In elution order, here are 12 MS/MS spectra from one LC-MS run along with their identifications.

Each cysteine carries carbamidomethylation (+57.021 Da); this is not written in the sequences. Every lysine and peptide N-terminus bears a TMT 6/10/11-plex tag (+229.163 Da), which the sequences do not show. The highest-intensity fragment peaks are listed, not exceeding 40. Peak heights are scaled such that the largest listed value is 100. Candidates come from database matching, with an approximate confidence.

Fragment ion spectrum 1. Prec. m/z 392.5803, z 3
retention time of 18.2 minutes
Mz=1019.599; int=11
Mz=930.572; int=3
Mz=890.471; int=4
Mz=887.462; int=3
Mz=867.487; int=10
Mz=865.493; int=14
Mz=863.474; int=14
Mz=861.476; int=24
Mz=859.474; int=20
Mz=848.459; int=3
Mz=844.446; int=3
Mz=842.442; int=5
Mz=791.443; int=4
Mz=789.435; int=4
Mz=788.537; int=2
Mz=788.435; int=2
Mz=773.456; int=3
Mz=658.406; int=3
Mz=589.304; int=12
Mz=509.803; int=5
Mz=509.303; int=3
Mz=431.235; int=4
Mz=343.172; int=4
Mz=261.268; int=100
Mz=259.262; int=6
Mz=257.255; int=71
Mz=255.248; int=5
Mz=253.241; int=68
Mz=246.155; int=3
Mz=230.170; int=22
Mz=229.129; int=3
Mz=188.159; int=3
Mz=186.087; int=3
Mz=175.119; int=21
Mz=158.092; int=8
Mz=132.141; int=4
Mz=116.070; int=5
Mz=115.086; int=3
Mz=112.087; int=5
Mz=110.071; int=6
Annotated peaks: 112.087: imm. R-NH3 | 158.092: y1-NH3 | 175.119: y1 | 229.129: y2-NH3 | 230.170: cleaved tag | 246.155: y2 | 343.172: y3-NH3 | 431.235: y4 | 589.304: y6 | 930.572: b5
Top hit: KGTANAR, good
Elemental formula: C44[13C]8H92N14[15N]2O14; Calculated monoisotopic mass: 1174.7188 Da; Mass error: +0.2 ppm; Matched intensity: 17%; Protein's organism: Mytilus galloprovincialis

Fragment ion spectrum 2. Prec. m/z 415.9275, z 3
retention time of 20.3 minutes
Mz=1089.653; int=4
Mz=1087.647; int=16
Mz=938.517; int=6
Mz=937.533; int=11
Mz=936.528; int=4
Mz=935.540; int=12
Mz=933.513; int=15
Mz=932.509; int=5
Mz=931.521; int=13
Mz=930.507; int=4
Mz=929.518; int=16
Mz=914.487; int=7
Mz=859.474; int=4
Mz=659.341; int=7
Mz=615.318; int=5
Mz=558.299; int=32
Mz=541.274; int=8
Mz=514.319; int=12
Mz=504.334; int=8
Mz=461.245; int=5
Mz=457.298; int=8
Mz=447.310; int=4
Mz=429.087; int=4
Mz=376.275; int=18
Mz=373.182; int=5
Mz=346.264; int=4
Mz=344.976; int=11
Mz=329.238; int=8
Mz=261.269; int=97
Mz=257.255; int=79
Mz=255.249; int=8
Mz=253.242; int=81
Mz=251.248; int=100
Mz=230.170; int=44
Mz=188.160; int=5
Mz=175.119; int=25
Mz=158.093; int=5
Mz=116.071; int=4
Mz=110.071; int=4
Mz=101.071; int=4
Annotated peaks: 101.071: imm. Q | 158.093: y1-NH3 | 175.119: y1 | 230.170: cleaved tag | 373.182: y3-NH3 | 461.245: y4 | 541.274: y5-NH3 | 558.299: y5 | 659.341: y6
Top hit: KTPASQR, good
Elemental formula: C48[13C]8H98N14[15N]2O15; Calculated monoisotopic mass: 1244.7607 Da; Mass error: +0.0 ppm; Matched intensity: 19%; Protein's organism: Mytilus galloprovincialis

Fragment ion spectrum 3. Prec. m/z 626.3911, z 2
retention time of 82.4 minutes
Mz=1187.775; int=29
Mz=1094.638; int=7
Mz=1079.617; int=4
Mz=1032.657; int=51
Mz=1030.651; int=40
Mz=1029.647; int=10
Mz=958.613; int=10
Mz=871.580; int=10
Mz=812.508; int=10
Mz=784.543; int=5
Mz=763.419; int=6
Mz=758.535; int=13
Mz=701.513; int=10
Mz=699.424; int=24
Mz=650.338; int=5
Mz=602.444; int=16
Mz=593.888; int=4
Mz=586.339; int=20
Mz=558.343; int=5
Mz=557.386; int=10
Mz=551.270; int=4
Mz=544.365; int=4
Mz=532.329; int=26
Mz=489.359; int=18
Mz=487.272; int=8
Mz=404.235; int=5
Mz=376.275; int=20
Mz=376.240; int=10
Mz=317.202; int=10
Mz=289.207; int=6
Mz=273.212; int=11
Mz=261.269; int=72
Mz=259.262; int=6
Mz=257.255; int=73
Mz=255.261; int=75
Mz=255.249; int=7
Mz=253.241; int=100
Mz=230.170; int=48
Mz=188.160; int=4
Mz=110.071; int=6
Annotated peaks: 230.170: cleaved tag | 289.207: a1 | 317.202: b1 | 376.240: a2 | 376.275: y1 | 404.235: b2 | 487.272: b3-CH4SO | 489.359: y2 | 551.270: b3 | 586.339: b4-CH4SO | 602.444: y3 | 650.338: b4 | 699.424: b5-CH4SO | 701.513: y4 | 763.419: b5 | 812.508: b6-CH4SO | 871.580: y6-CH4SO
Top hit: SSM[+15.9949]VIIK, good
Elemental formula: C50[13C]8H104N10[15N]2O15S; Calculated monoisotopic mass: 1250.7674 Da; Mass error: +0.2 ppm; Matched intensity: 29%; Protein's organism: Mytilus galloprovincialis

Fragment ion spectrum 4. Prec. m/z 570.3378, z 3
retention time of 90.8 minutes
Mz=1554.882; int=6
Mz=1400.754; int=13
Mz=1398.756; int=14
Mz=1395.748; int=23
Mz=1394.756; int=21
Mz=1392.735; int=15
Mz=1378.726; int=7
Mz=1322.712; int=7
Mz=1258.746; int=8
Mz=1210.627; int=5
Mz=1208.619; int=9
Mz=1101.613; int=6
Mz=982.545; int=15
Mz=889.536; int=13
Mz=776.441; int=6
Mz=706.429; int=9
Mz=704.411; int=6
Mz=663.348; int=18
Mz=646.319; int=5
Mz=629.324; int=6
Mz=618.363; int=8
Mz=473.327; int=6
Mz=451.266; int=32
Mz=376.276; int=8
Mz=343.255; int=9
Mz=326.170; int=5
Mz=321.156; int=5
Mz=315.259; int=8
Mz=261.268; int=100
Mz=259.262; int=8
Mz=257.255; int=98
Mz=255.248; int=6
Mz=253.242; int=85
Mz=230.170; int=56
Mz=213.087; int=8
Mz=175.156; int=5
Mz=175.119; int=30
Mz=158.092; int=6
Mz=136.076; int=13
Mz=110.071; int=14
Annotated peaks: 136.076: imm. Y | 158.092: y1-NH3 | 175.119: y1 | 230.170: cleaved tag | 315.259: a1 | 321.156: y2-NH3 | 343.255: b1 | 451.266: y3 | 618.363: b4 | 646.319: y5-NH3 | 663.348: y5 | 1258.746: b8
Top hit: LSSTAKPDLYR, firm
Elemental formula: C71[13C]8H131N17[15N]2O22; Calculated monoisotopic mass: 1707.9925 Da; Mass error: -0.6 ppm; Matched intensity: 27%; Protein's organism: Mytilus galloprovincialis

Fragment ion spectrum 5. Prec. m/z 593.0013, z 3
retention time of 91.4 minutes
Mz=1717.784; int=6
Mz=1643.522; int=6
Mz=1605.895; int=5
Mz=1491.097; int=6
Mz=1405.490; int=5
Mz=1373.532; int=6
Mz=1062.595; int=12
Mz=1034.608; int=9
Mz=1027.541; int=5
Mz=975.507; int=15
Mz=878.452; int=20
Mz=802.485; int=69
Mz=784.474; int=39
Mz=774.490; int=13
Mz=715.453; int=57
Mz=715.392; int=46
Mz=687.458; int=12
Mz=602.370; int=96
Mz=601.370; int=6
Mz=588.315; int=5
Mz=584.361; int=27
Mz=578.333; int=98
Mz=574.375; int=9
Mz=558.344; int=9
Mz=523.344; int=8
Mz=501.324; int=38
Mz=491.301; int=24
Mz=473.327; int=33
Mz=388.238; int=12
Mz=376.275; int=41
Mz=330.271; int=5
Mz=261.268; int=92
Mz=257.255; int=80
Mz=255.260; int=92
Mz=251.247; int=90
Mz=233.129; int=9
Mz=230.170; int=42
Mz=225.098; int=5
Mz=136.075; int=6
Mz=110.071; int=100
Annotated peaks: 110.071: imm. H | 136.075: imm. Y | 225.098: int HS | 230.170: cleaved tag | 376.275: y1 | 388.238: b2 | 473.327: a3 | 491.301: y2 | 501.324: b3 | 574.375: a4 | 578.333: y3 | 584.361: b4-H2O | 588.315: y8^2 | 602.370: b4 | 687.458: a5 | 715.392: y4 | 715.453: b5 | 774.490: a6 | 784.474: b6-H2O | 802.485: b6 | 878.452: y5 | 975.507: y6 | 1034.608: a8 | 1062.595: b8
Top hit: GTLTLSPYHSDK, firm
Elemental formula: C74[13C]8H131N17[15N]2O24; Calculated monoisotopic mass: 1775.9823 Da; Mass error: -0.2 ppm; Matched intensity: 66%; Protein's organism: Mytilus galloprovincialis

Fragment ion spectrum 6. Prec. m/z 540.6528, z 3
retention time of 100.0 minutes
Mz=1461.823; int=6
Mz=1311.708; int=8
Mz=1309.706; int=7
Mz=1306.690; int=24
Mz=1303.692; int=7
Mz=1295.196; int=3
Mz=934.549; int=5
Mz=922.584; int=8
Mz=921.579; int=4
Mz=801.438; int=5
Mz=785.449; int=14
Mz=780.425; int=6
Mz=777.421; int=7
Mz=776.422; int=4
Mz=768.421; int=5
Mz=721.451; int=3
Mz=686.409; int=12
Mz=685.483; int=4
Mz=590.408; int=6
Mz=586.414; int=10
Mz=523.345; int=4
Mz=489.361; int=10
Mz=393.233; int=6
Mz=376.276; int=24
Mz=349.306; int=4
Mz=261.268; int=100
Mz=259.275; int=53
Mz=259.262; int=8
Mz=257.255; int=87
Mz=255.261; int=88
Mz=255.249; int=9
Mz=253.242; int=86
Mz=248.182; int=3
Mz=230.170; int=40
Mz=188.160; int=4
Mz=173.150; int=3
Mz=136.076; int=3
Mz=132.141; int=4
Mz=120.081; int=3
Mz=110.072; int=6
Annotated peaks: 120.081: imm. F | 136.076: imm. Y | 230.170: cleaved tag | 376.276: y1 | 523.345: y2 | 686.409: y3 | 801.438: y4 | 934.549: b4
Top hit: TKMDYFK, good
Elemental formula: C67[13C]12H125N12[15N]3O18S; Calculated monoisotopic mass: 1618.9361 Da; Mass error: +0.3 ppm; Matched intensity: 14%; Protein's organism: Mytilus galloprovincialis

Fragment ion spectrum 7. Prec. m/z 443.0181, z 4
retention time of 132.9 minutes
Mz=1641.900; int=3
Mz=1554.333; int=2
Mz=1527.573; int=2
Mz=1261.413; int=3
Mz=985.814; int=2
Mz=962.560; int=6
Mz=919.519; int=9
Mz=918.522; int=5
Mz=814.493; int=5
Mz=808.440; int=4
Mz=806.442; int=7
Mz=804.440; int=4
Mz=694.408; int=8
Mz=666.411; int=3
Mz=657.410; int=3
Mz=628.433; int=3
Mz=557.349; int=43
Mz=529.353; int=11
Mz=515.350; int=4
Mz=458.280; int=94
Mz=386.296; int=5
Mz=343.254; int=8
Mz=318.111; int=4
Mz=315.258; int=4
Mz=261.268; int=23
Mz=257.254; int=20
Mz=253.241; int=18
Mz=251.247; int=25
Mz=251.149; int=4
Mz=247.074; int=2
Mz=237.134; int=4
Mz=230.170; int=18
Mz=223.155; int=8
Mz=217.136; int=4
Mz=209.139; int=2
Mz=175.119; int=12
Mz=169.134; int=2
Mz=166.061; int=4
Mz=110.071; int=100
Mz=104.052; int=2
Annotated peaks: 104.052: imm. M | 110.071: imm. H | 175.119: y1 | 209.139: int VH-CO | 223.155: int HI-CO | 230.170: cleaved tag | 237.134: int VH | 247.074: int MD | 251.149: int HI | 315.258: a1 | 318.111: int MDA | 343.254: b1 | 458.280: b2 | 515.350: y2-NH3 | 529.353: a3 | 557.349: b3 | 628.433: y3-NH3 | 657.410: int DALK | 666.411: a4 | 694.408: b4 | 814.493: y5-NH3 | 962.560: y6
Top hit: IDVHIMDALKR, firm
Elemental formula: C73[13C]8H139N19[15N]2O20S; Calculated monoisotopic mass: 1768.0435 Da; Mass error: -0.1 ppm; Matched intensity: 71%; Protein's organism: Mytilus galloprovincialis

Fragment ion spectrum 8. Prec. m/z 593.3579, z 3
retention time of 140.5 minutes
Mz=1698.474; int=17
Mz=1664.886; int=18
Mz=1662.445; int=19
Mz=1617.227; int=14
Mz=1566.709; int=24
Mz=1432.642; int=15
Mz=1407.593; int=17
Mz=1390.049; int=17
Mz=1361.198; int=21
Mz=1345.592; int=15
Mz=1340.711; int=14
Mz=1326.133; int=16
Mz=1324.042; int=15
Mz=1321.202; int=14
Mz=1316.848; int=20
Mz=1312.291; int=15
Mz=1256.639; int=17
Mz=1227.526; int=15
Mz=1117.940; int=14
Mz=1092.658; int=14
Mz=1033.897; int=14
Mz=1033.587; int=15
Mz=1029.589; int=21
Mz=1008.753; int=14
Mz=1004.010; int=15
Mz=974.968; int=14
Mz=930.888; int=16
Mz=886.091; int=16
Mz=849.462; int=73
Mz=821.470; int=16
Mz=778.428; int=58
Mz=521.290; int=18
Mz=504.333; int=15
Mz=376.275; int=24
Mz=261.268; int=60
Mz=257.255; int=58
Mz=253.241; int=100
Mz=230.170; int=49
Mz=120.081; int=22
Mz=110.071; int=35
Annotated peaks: 230.170: cleaved tag | 376.275: y1 | 504.333: y2 | 521.290: b3 | 778.428: b6 | 821.470: a7 | 849.462: b7 | 1033.587: b9
Top hit: AGYLSGALALQQK, firm
Elemental formula: C75[13C]8H138N18[15N]2O22; Calculated monoisotopic mass: 1777.0504 Da; Mass error: +0.8 ppm; Matched intensity: 27%; Protein's organism: Mytilus galloprovincialis

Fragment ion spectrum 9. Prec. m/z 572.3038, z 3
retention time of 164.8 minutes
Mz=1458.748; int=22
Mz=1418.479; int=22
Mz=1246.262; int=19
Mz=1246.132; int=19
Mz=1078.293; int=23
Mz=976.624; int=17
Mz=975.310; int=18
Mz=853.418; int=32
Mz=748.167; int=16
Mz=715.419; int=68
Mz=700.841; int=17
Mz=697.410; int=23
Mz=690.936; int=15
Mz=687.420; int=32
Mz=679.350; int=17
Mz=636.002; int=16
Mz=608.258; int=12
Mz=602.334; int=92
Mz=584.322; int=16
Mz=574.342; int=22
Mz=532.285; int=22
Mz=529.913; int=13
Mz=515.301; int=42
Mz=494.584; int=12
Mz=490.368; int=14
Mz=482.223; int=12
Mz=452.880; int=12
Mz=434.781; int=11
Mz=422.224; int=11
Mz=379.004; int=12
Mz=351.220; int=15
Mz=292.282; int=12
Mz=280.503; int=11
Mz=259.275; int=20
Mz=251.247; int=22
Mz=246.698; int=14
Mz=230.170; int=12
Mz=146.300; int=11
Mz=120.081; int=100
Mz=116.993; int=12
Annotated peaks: 120.081: imm. F | 230.170: cleaved tag | 515.301: b3 | 532.285: y6 | 574.342: a4 | 584.322: b4-H2O | 602.334: b4 | 679.350: y7 | 687.420: a5 | 697.410: b5-H2O | 715.419: b5 | 853.418: y9
Top hit: VDASIFSSFSGAAAR, good
Elemental formula: C73[13C]4H120N19[15N]O24; Calculated monoisotopic mass: 1713.8889 Da; Mass error: +0.4 ppm; Matched intensity: 53%; Protein's organism: Mytilus galloprovincialis

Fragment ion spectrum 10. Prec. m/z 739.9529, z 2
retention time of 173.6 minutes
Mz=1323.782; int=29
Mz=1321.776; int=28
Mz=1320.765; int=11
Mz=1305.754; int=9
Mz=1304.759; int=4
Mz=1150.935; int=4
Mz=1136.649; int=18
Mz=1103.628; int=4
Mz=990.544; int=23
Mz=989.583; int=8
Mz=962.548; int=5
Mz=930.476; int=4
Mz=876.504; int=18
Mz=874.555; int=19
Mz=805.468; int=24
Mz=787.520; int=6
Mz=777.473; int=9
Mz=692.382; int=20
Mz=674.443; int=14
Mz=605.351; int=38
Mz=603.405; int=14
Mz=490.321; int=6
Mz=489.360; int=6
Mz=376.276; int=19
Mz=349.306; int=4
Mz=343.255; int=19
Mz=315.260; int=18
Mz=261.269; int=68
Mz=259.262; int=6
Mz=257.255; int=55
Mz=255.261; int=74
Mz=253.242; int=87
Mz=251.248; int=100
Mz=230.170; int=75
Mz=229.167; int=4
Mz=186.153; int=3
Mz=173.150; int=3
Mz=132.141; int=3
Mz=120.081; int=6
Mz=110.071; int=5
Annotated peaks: 120.081: imm. F | 230.170: cleaved tag | 315.260: a1 | 343.255: b1 | 376.276: y1 | 489.360: y2 | 490.321: b2 | 603.405: y3 | 605.351: b3 | 674.443: y4 | 692.382: b4 | 777.473: a5 | 787.520: y5 | 805.468: b5 | 874.555: y6 | 876.504: b6 | 962.548: a7 | 989.583: y7 | 990.544: b7 | 1103.628: b8 | 1136.649: y8
Top hit: LFDSLANLK, firm
Elemental formula: C63[13C]8H117N13[15N]2O18; Calculated monoisotopic mass: 1477.8910 Da; Mass error: +0.2 ppm; Matched intensity: 43%

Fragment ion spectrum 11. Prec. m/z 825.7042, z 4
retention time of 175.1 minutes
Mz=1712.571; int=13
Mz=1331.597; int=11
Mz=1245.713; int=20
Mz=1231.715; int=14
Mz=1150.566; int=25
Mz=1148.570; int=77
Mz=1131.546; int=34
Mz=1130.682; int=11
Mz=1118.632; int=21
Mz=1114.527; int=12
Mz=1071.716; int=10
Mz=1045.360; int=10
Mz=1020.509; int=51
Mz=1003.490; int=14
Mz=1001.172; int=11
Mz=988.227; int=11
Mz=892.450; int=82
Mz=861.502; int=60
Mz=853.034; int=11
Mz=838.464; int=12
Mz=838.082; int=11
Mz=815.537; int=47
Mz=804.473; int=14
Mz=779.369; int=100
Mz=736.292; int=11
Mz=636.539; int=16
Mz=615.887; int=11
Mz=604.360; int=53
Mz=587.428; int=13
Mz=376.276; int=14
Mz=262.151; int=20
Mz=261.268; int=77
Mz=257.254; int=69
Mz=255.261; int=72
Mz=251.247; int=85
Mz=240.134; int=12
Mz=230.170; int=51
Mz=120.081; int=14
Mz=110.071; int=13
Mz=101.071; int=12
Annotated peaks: 101.071: imm. Q | 230.170: cleaved tag | 262.151: y2 | 587.428: b1 | 779.369: y7 | 815.537: b3 | 892.450: y8 | 1003.490: y9-NH3 | 1020.509: y9 | 1131.546: y10-NH3 | 1148.570: y10
Top hit: KVEKDEMYINTIQQLGSIMESR, good
Elemental formula: C135[13C]12H246N33[15N]3O44S2; Calculated monoisotopic mass: 3298.7874 Da; Mass error: +0.1 ppm; Matched intensity: 41%; Protein's organism: Mytilus galloprovincialis

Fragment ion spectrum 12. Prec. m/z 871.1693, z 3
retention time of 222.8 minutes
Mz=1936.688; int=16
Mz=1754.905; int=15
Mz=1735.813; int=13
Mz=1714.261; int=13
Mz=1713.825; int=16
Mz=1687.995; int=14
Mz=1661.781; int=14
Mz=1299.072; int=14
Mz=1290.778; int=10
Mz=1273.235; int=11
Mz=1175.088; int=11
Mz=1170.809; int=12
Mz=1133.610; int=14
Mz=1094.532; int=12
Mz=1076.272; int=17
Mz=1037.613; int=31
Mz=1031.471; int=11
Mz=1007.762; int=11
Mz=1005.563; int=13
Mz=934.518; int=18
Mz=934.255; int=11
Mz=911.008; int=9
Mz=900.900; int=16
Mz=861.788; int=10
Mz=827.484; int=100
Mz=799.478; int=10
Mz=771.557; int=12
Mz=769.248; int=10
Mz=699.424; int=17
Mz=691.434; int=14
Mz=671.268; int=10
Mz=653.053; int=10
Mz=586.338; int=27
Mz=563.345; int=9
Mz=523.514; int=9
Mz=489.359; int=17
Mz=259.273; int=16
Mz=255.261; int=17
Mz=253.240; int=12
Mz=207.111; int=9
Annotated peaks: 489.359: y2 | 586.338: b3 | 691.434: y4 | 699.424: b4 | 827.484: b5 | 934.518: y6 | 1005.563: y7 | 1037.613: b7 | 1133.610: y8
Top hit: LNELQPLISQLQAENAMLK, firm
Elemental formula: C110[13C]8H201N27[15N]2O34S; Calculated monoisotopic mass: 2610.4821 Da; Mass error: +1.5 ppm; Matched intensity: 40%; Protein's organism: Mytilus galloprovincialis

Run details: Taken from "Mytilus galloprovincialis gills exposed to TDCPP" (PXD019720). Species: Mytilus galloprovincialis. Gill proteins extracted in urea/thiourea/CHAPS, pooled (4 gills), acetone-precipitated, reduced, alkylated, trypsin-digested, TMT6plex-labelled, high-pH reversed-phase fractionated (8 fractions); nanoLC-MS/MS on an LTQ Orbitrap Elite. Sample conditions: run type: fraction series; material: gills; mixed conditions: control, solvent control (acetone) and TDCPP 10 µg/L at 7 and 28 days; extract: high pH reversed-phase peptide fraction; fraction: fraction 7. Cleavage enzyme: trypsin. Spectra from LTQ Orbitrap Elite.